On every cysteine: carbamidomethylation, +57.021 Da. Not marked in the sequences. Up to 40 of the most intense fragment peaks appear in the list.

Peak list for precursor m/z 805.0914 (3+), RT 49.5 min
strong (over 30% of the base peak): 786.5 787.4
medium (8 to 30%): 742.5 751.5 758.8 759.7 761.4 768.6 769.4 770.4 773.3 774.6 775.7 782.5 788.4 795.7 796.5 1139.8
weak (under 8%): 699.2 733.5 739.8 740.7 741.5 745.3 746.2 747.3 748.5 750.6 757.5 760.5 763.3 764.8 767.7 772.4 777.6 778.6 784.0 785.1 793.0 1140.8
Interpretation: CRDVVDLSESLPLAEELNLLK (60%)
Neutral mass: 2412.252 Da
Peak labels: b6 745.3; b14-H2O(2+) or y14-H2O(2+) 769.4; y10 1139.8; y10 M+1 1140.8

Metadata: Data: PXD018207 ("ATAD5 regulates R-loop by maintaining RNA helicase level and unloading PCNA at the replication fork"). The sample was prepared from Homo sapiens. Recorded for this sample: strain: HEK293T; material: nuclear extract; treatment: bait Strep-tagII-ATAD5; extract: Strep-Tactin pull-down. Proteins were cut into peptides with trypsin. Instrument = Orbitrap Fusion Lumos; fragmentation = CID. MS2 resolution: low (0.5 m/z tolerance).